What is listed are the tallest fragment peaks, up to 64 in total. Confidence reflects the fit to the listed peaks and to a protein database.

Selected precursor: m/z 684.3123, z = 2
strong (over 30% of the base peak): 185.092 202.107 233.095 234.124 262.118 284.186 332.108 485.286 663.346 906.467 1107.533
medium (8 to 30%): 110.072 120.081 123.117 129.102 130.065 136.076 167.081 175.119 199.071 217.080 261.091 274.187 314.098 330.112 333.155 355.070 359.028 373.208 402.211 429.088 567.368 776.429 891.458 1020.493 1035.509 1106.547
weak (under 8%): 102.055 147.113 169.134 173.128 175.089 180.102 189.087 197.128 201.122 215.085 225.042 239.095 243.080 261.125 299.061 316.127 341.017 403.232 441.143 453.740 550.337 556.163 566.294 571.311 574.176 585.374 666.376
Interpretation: EMSEDLPYEVR [99%]
Chemical formula: C58H90N14O22S | Theoretical neutral mass: 1366.6075 Da | Error: +1.9 ppm | Bond coverage: 9 of 10 | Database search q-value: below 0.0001 | Protein match: Aspartoacylase (Aspa, Q8R3P0) | Location: 80-90 | Taxon: Mus musculus | Order not fixed by the main ion series: E1-M2
Peak identities: 102.055 is a1, 136.076 is imm(Y), 175.119 is y1, 233.095 is a2, 243.080 is b2-H2O, 261.091 is b2, 274.187 is y2, 314.098 is internal SED-H2O, 330.112 is b3-H2O, 332.108 is internal SED, 403.232 is y3, 566.294 is y4, 574.176 is b5-H2O, 663.346 is y5, 776.429 is y6, 891.458 is y7, 1020.493 is y8, 1107.533 is y9
Likely co-fragmented peptide: NFAEPGSDVYLR [z=2] - 262.118 is b2, 333.155 is b3, 550.337 is y4, 906.467 is y8, 1035.509 is y9, 1106.547 is y10

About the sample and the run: The sample was sourced from Mus musculus. Sample conditions: strain: C57BL/6; material: jejunum enterocytes. The digesting enzyme was trypsin. Fragmentation = HCD.